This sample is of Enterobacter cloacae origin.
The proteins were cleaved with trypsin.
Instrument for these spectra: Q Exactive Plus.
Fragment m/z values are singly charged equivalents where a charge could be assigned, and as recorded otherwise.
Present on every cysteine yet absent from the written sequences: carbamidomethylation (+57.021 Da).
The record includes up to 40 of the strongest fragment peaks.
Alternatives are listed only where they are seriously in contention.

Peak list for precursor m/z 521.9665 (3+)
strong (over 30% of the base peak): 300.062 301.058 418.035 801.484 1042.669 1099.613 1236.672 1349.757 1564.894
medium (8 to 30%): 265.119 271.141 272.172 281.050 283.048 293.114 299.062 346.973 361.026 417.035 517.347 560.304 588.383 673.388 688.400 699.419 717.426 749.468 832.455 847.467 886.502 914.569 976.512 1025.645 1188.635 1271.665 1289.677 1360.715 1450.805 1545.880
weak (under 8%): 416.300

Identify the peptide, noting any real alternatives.
1. LTLHGPLDEATLKR (secure, 99%)

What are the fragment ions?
{"1236.67": "y11", "1099.61": "y10", "1349.76": "y12", "517.35": "y4", "588.38": "y5", "847.47": "b8", "717.43": "y6", "1450.81": "y13", "832.46": "y7", "976.51": "b9", "699.42": "y6-18", "416.30": "y3"}

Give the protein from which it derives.
Erythronate-4-phosphate dehydrogenase (pdxB, A0A7H8UEI9), residues 298 to 311.

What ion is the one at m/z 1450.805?
The peak at m/z 1450.805 is the ion y13, which here means the last 13 residues (TLHGPLDEATLKR), charge 1+.

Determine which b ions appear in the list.
b8 and b9.